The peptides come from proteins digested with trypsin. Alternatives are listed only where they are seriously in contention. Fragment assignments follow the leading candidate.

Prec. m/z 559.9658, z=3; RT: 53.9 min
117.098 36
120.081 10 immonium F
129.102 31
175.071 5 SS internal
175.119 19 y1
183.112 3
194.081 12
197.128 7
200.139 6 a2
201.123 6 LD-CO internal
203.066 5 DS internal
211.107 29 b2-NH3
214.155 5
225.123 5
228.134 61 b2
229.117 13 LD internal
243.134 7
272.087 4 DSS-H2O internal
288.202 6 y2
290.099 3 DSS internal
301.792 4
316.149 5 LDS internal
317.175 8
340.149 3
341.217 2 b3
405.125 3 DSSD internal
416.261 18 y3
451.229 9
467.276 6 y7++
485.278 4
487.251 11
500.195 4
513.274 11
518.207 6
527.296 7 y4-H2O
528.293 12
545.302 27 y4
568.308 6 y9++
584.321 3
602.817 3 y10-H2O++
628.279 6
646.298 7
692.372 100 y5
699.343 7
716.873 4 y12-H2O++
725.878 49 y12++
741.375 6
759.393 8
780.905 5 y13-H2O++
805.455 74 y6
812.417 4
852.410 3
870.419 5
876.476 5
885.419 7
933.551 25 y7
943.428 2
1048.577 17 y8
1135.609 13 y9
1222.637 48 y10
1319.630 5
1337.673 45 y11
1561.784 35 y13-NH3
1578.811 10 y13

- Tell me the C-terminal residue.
  Arginine, i.e. R.

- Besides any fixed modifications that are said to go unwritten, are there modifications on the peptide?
  No, none.

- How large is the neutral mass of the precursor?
  The neutral mass is 1676.876 Da, from (m/z − 1.00728) × 3.

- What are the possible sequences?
  1. VQLDSSDKLFEQLR (secure, 99%)

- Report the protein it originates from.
  Uncharacterized protein (SMACR_04617, A0A8S9A4F5), residues 301 to 314.

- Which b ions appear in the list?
  b2 and b3.

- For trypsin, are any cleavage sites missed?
  The enzyme failed to cut after K8, giving a count of 1.

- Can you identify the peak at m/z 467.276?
  At m/z 467.276 the ion is y7++, which denotes the last 7 residues (KLFEQLR), charge 2+.